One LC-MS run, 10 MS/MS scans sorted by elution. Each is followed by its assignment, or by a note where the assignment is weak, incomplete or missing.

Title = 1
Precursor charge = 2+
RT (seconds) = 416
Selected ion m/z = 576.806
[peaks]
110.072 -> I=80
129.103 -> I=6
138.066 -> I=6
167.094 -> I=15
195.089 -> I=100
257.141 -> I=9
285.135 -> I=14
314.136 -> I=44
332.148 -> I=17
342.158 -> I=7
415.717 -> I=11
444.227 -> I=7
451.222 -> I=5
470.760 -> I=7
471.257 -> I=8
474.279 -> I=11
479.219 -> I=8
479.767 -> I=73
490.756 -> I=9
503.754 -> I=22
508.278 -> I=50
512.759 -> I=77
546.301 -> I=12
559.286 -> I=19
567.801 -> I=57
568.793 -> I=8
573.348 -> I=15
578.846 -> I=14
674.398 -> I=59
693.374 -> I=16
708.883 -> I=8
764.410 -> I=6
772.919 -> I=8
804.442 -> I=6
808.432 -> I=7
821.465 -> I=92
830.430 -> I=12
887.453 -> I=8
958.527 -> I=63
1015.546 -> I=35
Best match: HGHFTVNGRK (0.99)
Calculated mass: 1151.5948 Da
Share of listed intensity explained: 78%
Backbone bonds with an ion: 7 of 9
Marked peaks: 474.279 y4, 573.348 y5, 674.398 y6, 821.465 y7, 958.527 y8, 479.767 y8^2, 1015.546 y9, 508.278 y9^2, 195.089 b2, 332.148 b3, 479.219 b4, 503.754 b9^2, 129.103 y1-18, 804.442 y7-17, 470.760 y8-18^2, 471.257 y8-17^2, 314.136 b3-18, 167.094 a2, 451.222 a4, 567.801 precursor-18^2, 257.141 int. HF-28, 285.135 int. HF, 342.158 int. GHF, 110.072 imm. H

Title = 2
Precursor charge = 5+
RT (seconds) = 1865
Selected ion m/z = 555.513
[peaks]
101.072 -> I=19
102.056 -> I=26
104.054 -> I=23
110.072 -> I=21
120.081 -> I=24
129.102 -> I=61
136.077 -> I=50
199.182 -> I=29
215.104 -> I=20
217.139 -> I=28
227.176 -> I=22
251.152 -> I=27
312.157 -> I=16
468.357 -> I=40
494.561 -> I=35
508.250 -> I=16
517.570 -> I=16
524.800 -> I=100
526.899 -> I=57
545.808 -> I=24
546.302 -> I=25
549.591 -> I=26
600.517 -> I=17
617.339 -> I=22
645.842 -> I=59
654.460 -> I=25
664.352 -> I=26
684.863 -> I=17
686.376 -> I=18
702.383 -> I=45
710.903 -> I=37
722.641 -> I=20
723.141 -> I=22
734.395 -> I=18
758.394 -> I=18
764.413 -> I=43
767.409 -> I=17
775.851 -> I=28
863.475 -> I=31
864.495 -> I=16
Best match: KIIIVDTTLRDGEQTAGVVFANREK (0.90)
Calculated mass: 2772.5134 Da
Share of listed intensity explained: 29%
Backbone bonds with an ion: 7 of 24
Marked peaks: 546.302 y4, 617.339 y5, 764.413 y6, 863.475 y7, 545.808 y10^2, 664.352 y18^3, 468.357 b4, 129.102 y1-18, 101.072 imm. Q, 102.056 imm. E, 120.081 imm. F

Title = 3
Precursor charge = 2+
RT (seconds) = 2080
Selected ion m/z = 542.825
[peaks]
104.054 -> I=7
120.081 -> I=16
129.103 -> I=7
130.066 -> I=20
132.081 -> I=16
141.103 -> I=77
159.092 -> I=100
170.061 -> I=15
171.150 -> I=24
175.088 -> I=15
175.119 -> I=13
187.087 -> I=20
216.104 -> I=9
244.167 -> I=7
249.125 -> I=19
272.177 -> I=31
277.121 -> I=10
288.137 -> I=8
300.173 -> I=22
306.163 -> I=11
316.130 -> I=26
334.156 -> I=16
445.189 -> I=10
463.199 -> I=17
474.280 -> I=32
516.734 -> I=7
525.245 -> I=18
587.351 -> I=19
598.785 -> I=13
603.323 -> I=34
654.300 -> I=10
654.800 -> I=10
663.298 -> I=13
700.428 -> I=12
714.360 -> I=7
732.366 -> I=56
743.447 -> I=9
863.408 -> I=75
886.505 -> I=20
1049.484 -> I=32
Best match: VVWLELTPK (0.98)
Calculated mass: 1083.6328 Da
Share of listed intensity explained: 21%
Backbone bonds with an ion: 4 of 8
Marked peaks: 244.167 y2, 587.351 y5, 700.428 y6, 886.505 y7, 129.103 y1-18, 171.150 a2, 159.092 imm. W
Probable co-eluting peptide: IWEFWMEEGKNR/3 at m/z 542.26, with 175.119 y1, 300.173 b2, 474.280 y4, 603.323 y5, 732.366 y6, 863.408 y7, 1049.484 y8

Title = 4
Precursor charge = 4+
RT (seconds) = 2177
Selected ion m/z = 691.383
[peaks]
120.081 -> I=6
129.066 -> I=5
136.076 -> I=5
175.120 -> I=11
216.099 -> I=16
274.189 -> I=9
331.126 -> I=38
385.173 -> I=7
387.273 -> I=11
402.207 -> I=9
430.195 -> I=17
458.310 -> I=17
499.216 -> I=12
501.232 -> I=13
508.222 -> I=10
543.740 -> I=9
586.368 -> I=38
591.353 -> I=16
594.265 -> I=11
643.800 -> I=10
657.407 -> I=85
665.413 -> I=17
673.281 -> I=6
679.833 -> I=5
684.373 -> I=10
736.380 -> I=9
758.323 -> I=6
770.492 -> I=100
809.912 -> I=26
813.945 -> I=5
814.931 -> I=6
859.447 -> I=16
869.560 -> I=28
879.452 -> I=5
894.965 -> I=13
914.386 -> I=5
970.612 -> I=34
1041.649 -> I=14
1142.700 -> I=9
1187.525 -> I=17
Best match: LRPALNINLENFPYLVSDRDFKK (0.60); else none of these (0.40)
Marked peaks: 684.373 y11^2, 814.931 y13^2, 879.452 y14^2, 665.413 b6, 175.120 b3-18^2, 120.081 imm. F, 136.076 imm. Y
Probable co-eluting peptide: TNDVAGDGTTTATVLAQAIVR/3 at m/z 692.03, with 216.099 b2, 274.189 y2, 331.126 b3, 387.273 y3, 430.195 b4, 458.310 y4, 501.232 b5, 586.368 y5, 657.407 y6, 673.281 b7, 770.492 y7, 869.560 y8, 1041.649 y10

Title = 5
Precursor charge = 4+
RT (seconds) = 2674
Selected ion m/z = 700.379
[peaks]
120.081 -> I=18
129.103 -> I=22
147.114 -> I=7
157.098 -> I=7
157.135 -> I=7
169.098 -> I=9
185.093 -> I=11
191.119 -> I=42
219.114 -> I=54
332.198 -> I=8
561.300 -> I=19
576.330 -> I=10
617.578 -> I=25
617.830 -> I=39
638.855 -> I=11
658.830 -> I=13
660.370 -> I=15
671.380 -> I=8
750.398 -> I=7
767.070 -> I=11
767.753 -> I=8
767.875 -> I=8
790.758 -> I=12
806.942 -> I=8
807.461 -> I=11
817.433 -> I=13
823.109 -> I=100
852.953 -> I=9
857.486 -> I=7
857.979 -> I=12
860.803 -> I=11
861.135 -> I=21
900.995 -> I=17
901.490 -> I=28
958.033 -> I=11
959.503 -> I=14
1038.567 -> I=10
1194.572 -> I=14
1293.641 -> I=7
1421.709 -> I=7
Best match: AFLPASLVERGYVEDLSKYVGETVR (0.90)
Calculated mass: 2797.4650 Da
Share of listed intensity explained: 65%
Backbone bonds with an ion: 8 of 24
Marked peaks: 561.300 y5, 660.370 y6, 1038.567 y9, 576.330 y10^2, 767.070 y20^3, 790.758 y21^3, 823.109 y22^3, 617.578 y22^4, 860.803 y23^3, 219.114 b2, 332.198 b3, 191.119 a2, 129.103 int. VG-28, 157.098 int. VG, 169.098 int. PA, 120.081 imm. F, 617.830 y22^4 iso1, 861.135 y23^3 iso1

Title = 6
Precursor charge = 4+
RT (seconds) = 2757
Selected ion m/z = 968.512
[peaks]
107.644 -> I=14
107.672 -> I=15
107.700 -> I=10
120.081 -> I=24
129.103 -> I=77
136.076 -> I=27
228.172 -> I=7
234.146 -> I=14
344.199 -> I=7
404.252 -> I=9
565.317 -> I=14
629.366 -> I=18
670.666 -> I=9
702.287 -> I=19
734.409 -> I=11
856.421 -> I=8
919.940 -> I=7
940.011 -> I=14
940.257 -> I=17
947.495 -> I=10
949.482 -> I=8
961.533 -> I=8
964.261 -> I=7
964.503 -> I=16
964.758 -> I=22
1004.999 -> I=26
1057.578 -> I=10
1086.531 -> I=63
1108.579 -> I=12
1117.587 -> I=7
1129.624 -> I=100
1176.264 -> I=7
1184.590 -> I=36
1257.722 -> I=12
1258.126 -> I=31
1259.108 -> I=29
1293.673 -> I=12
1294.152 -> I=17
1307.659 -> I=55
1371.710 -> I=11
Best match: DWERDPEAVLDRVEQLGYPVFVKPANLGSSVGISK (0.90)
Calculated mass: 3869.9952 Da
Share of listed intensity explained: 71%
Backbone bonds with an ion: 12 of 34
Marked peaks: 234.146 y2, 404.252 y4, 734.409 y8, 961.533 y10, 1129.624 y12, 565.317 y12^2, 1257.722 y13, 629.366 y13^2, 702.287 b5, 919.940 b15^2, 1004.999 b17^2, 1086.531 b18^2, 1184.590 b20^2, 1258.126 b21^2, 1307.659 b22^2, 1371.710 b23^2, 129.103 y1-18, 964.261 precursor-17^4, 228.172 int. VK, 344.199 int. PVF, 120.081 imm. F, 136.076 imm. Y

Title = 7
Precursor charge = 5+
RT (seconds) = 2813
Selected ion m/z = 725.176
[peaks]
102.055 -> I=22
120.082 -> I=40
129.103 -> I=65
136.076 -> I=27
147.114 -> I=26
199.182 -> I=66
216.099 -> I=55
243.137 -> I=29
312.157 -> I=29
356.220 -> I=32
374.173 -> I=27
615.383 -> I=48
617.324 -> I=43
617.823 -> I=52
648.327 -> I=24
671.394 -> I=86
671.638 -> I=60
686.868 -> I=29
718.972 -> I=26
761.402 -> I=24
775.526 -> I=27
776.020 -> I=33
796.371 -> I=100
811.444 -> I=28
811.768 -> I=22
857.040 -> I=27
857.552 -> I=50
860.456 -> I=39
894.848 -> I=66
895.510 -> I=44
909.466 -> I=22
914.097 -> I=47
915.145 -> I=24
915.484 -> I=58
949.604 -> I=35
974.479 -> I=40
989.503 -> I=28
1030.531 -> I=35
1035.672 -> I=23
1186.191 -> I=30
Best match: KFGSPMITNDGVTIAREIELTDPFENMGAQLVK (0.90)
Calculated mass: 3620.8219 Da
Share of listed intensity explained: 33%
Backbone bonds with an ion: 9 of 32
Marked peaks: 147.114 y1, 615.383 y6, 860.456 y8, 989.503 y9, 617.324 y11^2, 648.327 b6, 761.402 b7, 909.466 b17^2, 1030.531 b19^2, 129.103 y1-18, 356.220 int. IEL, 374.173 int. PFE, 102.055 imm. E, 120.082 imm. F, 617.823 y11^2 iso1

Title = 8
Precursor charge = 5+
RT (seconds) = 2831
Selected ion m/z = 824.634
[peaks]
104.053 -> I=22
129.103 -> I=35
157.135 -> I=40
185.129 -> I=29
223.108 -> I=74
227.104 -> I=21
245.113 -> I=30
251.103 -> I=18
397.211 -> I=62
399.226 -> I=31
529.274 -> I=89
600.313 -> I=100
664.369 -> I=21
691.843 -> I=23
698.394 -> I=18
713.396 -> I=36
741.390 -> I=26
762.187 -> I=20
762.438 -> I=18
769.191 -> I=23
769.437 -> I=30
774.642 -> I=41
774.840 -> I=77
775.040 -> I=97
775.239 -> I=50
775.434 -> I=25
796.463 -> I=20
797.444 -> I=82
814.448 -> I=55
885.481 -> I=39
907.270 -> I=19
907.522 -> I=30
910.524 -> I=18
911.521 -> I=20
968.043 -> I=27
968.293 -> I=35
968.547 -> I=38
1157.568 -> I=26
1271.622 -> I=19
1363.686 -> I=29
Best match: AIVAATTHYNDPQVLAEVSKDLGEAMPGLEIATIAPEQR (0.60); else none of these (0.40)
Marked peaks: 529.274 y4, 600.313 y5, 713.396 y6, 814.448 y7, 885.481 y8, 185.129 b2, 1157.568 b11, 691.843 b13^2, 157.135 a2, 397.211 int. PGLE, 104.053 imm. M

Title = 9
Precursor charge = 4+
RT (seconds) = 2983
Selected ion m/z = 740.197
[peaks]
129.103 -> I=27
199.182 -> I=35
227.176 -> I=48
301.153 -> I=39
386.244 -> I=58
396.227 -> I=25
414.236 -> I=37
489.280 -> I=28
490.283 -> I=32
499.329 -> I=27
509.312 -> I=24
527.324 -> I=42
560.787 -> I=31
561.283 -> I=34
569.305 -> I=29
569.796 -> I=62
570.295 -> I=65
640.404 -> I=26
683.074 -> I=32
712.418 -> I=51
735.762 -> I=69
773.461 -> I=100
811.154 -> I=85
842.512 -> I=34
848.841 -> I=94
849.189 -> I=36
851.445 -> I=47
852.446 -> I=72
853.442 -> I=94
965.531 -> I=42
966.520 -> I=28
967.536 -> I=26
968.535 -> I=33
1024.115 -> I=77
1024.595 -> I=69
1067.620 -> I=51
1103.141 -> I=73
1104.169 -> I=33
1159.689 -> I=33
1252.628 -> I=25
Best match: LGSGVILLASPVGERVNLVAAVTKDLLPR (0.90)
Calculated mass: 2956.7437 Da
Share of listed intensity explained: 52%
Backbone bonds with an ion: 7 of 28
Marked peaks: 842.512 y7, 1024.115 y19^2, 683.074 y19^3, 1067.620 y20^2, 1103.141 y21^2, 735.762 y21^3, 1159.689 y22^2, 773.461 y22^3, 811.154 y23^3, 848.841 y24^3, 414.236 b5, 527.324 b6, 640.404 b7, 396.227 b5-18, 509.312 b6-18, 386.244 a5, 199.182 int. IL-28, 227.176 int. IL, 301.153 int. GSGV

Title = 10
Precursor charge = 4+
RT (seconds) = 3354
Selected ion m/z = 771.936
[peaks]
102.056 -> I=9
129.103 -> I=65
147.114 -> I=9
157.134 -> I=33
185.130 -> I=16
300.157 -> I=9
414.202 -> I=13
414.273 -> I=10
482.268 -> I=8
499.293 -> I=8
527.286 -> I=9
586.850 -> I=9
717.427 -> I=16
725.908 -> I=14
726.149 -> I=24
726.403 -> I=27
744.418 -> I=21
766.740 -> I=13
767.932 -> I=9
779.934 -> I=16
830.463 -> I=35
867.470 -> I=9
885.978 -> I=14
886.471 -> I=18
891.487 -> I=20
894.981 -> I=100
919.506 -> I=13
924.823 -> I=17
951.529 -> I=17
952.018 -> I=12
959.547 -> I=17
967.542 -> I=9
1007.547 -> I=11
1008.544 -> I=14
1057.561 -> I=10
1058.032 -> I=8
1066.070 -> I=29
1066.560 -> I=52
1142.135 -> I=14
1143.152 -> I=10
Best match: ALKTATDTPMEVARTLLEALEITERLAK (0.90)
Calculated mass: 3083.6900 Da
Share of listed intensity explained: 29%
Backbone bonds with an ion: 8 of 27
Marked peaks: 147.114 y1, 717.427 y6, 959.547 y8, 1142.135 y20^2, 867.470 y23^3, 924.823 y25^3, 967.542 y26^3, 185.130 b2, 414.273 b4, 129.103 y1-18, 157.134 a2, 102.056 imm. E

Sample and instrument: Source organism: Desulfofundulus sp. TPOSR. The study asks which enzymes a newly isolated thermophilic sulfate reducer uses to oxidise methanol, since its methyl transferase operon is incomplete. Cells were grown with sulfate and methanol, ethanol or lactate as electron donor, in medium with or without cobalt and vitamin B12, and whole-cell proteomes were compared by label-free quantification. Experimental condition: strain: TPOSR (DSM 110707); genome: GCF_011393055.1; material: cells; treatment: lactate (20 mM) as electron donor; time: mid-exponential phase. Enzyme used for proteolysis: trypsin. Mass spectrometer Orbitrap Exploris 480, fragmentation HCD.